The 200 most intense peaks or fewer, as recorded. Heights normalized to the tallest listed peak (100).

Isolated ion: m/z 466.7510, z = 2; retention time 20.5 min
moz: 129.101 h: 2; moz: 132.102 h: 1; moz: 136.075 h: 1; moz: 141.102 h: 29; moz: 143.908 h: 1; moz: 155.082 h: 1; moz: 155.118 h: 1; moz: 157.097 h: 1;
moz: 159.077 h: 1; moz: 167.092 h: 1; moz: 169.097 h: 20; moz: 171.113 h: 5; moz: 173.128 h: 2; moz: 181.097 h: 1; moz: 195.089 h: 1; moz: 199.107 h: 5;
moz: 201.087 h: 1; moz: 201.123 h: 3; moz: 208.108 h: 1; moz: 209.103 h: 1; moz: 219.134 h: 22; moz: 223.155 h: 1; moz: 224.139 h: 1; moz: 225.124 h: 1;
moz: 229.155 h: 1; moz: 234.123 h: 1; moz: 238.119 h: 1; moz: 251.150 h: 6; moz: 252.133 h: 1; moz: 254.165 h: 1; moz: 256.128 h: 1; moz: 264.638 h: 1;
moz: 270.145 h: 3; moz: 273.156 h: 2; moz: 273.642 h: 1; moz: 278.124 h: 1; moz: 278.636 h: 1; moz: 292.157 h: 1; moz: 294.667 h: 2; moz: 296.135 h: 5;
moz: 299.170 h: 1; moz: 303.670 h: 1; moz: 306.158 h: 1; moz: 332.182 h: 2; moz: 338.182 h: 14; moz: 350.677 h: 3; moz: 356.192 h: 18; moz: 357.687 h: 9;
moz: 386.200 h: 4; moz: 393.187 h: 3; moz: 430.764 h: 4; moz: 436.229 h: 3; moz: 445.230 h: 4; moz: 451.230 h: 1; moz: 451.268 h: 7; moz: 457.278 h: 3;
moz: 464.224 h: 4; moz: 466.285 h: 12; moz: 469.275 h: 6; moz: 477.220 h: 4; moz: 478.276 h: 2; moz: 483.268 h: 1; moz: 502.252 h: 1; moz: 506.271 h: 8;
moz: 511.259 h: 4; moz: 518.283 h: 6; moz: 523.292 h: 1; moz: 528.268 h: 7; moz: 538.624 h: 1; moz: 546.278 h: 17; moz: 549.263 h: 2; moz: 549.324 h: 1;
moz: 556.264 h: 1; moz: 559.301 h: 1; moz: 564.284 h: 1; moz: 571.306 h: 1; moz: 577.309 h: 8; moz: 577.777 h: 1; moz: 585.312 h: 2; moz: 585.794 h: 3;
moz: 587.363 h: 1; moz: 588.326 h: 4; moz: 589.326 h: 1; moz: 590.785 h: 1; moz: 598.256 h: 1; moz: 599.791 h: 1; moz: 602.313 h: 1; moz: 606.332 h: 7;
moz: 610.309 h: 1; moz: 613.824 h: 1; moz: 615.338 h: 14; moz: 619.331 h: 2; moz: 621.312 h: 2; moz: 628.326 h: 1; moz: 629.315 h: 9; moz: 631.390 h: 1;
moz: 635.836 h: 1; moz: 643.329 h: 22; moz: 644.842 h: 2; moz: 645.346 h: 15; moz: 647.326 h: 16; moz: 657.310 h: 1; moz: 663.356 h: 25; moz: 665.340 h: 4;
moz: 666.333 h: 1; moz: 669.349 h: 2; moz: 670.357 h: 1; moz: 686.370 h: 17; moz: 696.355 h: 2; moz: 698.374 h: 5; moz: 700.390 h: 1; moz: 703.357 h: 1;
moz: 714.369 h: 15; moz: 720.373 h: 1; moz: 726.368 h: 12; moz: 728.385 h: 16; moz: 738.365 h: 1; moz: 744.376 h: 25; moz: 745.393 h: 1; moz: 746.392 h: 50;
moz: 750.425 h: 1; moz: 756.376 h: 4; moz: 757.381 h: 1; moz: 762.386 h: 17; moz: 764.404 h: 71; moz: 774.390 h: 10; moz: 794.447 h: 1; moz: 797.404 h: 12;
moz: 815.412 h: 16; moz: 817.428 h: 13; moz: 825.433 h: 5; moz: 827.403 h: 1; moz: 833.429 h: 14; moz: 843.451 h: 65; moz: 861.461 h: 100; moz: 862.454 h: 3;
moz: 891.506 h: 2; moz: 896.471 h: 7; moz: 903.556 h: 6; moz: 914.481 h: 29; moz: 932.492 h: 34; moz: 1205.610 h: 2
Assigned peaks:
219.134: y2
356.192: y3
469.275: y4
606.332: y5
303.670: y5²⁺
663.356: y6
332.182: y6²⁺
764.404: y7
861.461: y8
169.097: b2
270.145: b3
464.224: b5
577.309: b6
714.369: b7
357.687: b7²⁺
815.412: b8
201.123: y2-H2O
338.182: y3-H2O
451.268: y4-H2O
588.326: y5-H2O
294.667: y5-H2O²⁺
645.346: y6-H2O
746.392: y7-H2O
843.451: y8-H2O
252.133: b3-H2O
559.301: b6-H2O
696.355: b7-H2O
797.404: b8-H2O
141.102: a2
436.229: a5
686.370: a7
932.492: prec
159.077: int(TG)
167.092: int(GH-CO)
171.113: int(PT-CO)
181.097: int(PT-H2O)
195.089: int(GH)
199.107: int(PT)
223.155: int(HL-CO)
238.119: int(PTG-H2O)
251.150: int(HL)
256.128: int(PTG)
278.124: int(TGH-H2O)
296.135: int(TGH)
393.187: int(PTGH)
445.230: int(GHLH)
506.271: int(PTGHL)
643.329: int(PTGHLH)
589.326: y5-H2O M+1
ID: APTGHLHTV, probability 99%
Mods: none | Monoisotopic mass: 931.4876 Da | Mass error: -0.1 ppm | Share of listed intensity explained: 65% | Bonds covered: 8 of 8 | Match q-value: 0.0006 | Neutral mass: 931.487 Da | Order not shown by the fragments: none

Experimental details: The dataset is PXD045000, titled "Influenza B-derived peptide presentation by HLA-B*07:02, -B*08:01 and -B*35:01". Species sampled: Homo sapiens. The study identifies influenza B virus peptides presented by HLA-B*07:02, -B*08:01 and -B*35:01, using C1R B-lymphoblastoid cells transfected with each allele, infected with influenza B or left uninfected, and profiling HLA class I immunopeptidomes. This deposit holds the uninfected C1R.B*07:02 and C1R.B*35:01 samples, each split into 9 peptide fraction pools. Data were acquired on peptides that had not been treated with a protease. The peptides were measured on Q Exactive.